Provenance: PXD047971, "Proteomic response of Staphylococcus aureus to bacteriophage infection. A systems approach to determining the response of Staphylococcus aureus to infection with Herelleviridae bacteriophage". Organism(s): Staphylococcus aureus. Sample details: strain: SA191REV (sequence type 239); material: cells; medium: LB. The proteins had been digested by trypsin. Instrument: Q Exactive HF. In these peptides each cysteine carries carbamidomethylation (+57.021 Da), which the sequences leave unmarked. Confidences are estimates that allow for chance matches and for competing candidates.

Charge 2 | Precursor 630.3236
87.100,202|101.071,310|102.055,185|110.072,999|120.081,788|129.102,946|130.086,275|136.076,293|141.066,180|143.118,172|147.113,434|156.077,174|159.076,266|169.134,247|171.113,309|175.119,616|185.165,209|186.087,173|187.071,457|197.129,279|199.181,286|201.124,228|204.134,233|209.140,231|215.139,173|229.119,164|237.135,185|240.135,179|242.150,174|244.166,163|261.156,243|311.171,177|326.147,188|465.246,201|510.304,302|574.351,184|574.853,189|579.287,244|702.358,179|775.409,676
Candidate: GEIGQPVNGFNK 0.99
Modified residues: none; Elemental formula: C55H86N16O18; Calculated mass: 1258.6306 Da; Protein match: Pyruvate carboxylase (pycA, A0A0H3JRU9); Residues: 918-929; Species: Staphylococcus aureus
Matched peaks: immonium Q (101.071); immonium E (102.055); immonium F (120.081); y1-H2O (129.102); y1-NH3 (130.086); y1 (147.113); a2 (159.076); b2 (187.071); y2 (261.156); internal PVN (311.171); y4 (465.246); y5 (579.287); y7 (775.409)